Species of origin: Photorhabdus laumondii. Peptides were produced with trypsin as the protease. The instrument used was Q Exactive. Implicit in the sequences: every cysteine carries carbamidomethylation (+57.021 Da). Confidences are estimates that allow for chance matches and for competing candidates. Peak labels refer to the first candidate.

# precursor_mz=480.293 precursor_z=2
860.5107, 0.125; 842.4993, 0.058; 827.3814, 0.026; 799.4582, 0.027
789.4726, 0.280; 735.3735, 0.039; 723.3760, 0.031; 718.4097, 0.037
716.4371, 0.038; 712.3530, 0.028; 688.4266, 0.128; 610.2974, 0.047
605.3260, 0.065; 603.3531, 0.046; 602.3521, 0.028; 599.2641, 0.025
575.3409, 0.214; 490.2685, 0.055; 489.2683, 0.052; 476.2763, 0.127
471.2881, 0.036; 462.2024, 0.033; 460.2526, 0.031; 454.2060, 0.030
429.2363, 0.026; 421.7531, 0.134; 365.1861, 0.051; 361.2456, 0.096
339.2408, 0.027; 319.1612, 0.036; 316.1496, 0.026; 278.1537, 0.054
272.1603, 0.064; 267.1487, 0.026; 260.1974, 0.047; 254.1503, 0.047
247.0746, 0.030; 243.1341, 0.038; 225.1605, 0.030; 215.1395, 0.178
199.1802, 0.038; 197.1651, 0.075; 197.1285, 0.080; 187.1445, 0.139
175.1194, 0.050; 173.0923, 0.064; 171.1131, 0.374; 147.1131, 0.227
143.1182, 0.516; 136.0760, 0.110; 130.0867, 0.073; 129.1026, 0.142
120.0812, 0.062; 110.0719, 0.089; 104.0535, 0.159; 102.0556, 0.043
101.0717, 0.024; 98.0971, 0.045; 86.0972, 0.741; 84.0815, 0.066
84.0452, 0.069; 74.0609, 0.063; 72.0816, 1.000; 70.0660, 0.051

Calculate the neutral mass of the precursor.
Neutral mass = 2 × (m/z − 1.00728) = 958.571 Da.

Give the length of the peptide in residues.
Its length is 9 residues.

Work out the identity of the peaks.
147.1131: y(1) +K
260.1974: y(2) +L
361.2456: y(3) +T
476.2763: y(4) +D
575.3409: y(5) +V
688.4266: y(6) +L
789.4726: y(7) +T
860.5107: y(8) +A
171.1131: b(2) +VA
272.1603: b(3) +T
129.1026: y(1)-H2O
130.0867: y(1)-NH3
842.4993: y(8)-H2O
421.7531: y(8)-H2O²⁺
254.1503: b(3)-H2O
143.1182: a(2)
471.2881: precursor-H2O²⁺
173.0923: internal-AT
187.1445: internal-TL-CO
197.1285: internal-TL-H2O
215.1395: internal-TL
316.1496: internal-VDT
429.2363: internal-TLVD
72.0816: immonium V
74.0609: immonium T
84.0815: immonium K-NH3
86.0972: immonium L/I

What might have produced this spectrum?
VATLVDTLK (confident, 99%)

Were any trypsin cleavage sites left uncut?
It has none.

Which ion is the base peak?
m/z 72.0816 is identified as immonium V, representing the immonium ion of valine.

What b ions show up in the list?
b2 and b3.